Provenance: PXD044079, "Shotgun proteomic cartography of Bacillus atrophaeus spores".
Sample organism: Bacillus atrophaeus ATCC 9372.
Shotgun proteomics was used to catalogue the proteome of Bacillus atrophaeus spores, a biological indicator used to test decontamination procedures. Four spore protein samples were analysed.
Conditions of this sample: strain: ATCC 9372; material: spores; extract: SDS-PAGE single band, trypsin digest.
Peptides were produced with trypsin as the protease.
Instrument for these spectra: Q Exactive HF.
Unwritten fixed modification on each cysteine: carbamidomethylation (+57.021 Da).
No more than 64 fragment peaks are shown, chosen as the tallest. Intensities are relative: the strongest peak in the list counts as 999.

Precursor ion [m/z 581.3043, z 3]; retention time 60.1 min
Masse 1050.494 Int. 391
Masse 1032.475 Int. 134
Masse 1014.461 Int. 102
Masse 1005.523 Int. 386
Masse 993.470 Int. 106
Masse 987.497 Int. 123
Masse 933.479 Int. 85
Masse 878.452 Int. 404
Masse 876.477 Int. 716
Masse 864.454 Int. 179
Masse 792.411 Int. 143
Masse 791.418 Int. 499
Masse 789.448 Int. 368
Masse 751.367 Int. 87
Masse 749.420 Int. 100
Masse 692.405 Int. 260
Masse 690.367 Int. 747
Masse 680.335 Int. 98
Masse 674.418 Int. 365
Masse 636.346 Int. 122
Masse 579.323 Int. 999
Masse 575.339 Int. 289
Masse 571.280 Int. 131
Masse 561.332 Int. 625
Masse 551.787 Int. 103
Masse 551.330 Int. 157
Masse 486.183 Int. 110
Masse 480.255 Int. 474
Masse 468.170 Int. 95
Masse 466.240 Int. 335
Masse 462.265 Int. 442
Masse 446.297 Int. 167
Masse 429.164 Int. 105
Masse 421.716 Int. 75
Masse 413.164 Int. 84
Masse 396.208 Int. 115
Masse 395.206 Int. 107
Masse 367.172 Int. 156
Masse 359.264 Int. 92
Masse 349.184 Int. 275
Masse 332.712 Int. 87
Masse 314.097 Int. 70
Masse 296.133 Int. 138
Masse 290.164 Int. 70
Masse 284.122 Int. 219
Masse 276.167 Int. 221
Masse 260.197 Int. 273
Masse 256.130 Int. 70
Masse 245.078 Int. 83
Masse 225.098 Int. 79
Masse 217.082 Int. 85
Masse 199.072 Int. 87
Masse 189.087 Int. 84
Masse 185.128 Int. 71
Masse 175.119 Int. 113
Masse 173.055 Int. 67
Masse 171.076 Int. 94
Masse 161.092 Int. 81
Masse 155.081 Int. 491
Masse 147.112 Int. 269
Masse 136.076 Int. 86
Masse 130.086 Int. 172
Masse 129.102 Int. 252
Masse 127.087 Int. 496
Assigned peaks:
147.11 → y1 +K
260.20 → y2 +L
359.26 → y3 +V
446.30 → y4 +S
575.34 → y5 +E
690.37 → y6 +D
791.42 → y7 +T
396.21 → y7++
878.45 → y8 +S
993.47 → y9 +D
1050.49 → y10 +G
185.13 → b2 +IA
480.26 → b5 +SHA
579.32 → b6 +V
290.16 → b6++
692.41 → b7 +I
749.42 → b8 +G
864.45 → b9 +D
129.10 → y1-H2O
130.09 → y1-NH3
1032.48 → y10-H2O
933.48 → b10-H2O
551.33 → a6
161.09 → internal-ST-CO
171.08 → internal-ST-H2O
173.06 → internal-GD
189.09 → internal-ST
199.07 → internal-TD-H2O
217.08 → internal-TD
225.10 → internal-SH
245.08 → internal-DE
296.13 → internal-ASH
367.17 → internal-ASHA
Possible peptides: {"IASHAVIGDSTDESVLK": "confident, 99%"}
Mods: none; Theoretical neutral mass: 1740.8894 Da; Backbone bonds with an ion: 13 of 16; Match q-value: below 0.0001; Protein's organism: Bacillus atrophaeus; Measured neutral mass: 1740.891 Da
Probable co-eluting peptide: GPESDIVLSSR/2 at m/z 580.30, with b2 155.08, y1 175.12, b3 284.12, y3 349.18, y4 462.27, b5 486.18, y5 561.33, y6 674.42, y7 789.45, y8 876.48, y9 1005.52